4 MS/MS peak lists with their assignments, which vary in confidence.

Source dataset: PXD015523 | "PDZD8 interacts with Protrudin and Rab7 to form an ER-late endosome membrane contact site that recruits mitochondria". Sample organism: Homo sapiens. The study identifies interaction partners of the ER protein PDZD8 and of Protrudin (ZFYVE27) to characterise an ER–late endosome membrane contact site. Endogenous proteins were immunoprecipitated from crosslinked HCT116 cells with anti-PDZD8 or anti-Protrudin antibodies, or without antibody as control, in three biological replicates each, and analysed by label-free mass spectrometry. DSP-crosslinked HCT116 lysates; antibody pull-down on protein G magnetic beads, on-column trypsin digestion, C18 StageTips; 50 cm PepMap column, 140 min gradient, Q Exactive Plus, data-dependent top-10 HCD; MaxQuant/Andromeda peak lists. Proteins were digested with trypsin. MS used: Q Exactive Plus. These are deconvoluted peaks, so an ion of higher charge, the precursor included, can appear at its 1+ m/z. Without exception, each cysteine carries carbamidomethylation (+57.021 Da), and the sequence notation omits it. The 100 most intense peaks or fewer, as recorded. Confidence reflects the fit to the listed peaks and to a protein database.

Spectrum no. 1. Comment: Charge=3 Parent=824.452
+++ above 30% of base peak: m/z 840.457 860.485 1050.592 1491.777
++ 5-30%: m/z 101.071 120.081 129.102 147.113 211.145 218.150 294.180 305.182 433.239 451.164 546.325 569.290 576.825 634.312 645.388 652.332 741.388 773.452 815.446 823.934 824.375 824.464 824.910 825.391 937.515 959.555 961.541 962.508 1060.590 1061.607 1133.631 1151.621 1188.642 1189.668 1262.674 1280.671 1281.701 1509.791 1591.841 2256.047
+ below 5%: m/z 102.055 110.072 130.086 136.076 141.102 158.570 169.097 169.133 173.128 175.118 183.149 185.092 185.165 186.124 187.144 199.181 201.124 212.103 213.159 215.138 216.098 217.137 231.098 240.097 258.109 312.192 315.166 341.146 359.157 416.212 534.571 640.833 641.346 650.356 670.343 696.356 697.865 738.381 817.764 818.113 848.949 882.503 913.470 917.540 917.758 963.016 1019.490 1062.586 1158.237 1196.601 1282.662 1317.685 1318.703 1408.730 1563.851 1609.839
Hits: unidentified

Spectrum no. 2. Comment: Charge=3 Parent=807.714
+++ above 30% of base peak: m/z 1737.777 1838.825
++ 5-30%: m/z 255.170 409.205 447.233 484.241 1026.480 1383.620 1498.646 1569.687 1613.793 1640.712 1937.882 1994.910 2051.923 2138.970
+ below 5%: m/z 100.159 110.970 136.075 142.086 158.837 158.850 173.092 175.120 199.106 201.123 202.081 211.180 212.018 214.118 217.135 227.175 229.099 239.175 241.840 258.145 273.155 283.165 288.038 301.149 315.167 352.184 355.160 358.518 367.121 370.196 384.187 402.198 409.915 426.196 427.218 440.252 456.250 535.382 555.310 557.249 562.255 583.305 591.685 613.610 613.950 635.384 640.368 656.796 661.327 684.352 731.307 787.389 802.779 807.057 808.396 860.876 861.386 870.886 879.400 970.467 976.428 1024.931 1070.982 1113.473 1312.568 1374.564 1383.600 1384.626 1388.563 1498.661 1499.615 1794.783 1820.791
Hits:
* LEPSGPISTINPCPPCKECHK	40%
Fragment matches:
861.386	y6
1312.568	y10
1640.712	y13
1937.882	y16
1994.910	y17
427.218	b4
484.241	b5
409.205	b4-H2O

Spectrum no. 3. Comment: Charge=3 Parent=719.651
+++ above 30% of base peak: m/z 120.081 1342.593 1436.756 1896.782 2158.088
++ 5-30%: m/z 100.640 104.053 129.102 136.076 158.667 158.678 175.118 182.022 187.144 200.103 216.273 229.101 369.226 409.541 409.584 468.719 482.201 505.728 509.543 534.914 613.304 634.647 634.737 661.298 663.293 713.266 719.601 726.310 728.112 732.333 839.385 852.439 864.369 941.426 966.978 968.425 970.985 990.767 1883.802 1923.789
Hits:
* AQDVDATNPNYEIM(ox)CMIR	50%
* AQDVDATNPNYEIMCM(ox)IR	40%
Positional isomers that this scan does not fully resolve.
Protein match: Kinesin-like protein KIF2A (KIF2A, O00139)
Protein positions: 185-202
Fragment matches under the best match:
175.118	y1
726.310	y5
839.385	y6
968.425	y7
1342.593	y10
200.103	b2
663.293	y10-NH3^2+
104.053	imm(M)
136.076	imm(Y)

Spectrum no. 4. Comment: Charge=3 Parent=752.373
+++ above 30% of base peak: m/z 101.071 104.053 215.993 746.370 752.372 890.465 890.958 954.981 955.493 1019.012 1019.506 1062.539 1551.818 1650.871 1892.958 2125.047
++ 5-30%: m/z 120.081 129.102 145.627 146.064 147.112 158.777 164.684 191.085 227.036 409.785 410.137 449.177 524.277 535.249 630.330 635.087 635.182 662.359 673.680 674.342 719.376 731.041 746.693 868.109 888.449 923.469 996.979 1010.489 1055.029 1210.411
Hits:
* MSQEEVNVFRLEM(ox)EGITVK	90%
Mods: oxidation on M13
Elemental formula: C96H159N25O33S2
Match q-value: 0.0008
Protein match: Probable ATP-dependent RNA helicase DDX46 (DDX46, Q7L014)
Protein positions: 345-363
Fragment matches:
147.112	y1
719.376	y12^2+
1551.818	y13
1650.871	y14
890.465	y15^2+
954.981	y16^2+
1019.012	y17^2+
1062.539	y18^2+
129.102	y1-H2O
1010.489	y17-NH3^2+
191.085	a2
731.041	prec-CH4SO^3+
746.370	prec-H2O^3+
746.693	prec-NH3^3+
752.372	prec^3+
101.071	imm(Q)
104.053	imm(M)
120.081	imm(F)
1019.506	y17^2+ isotope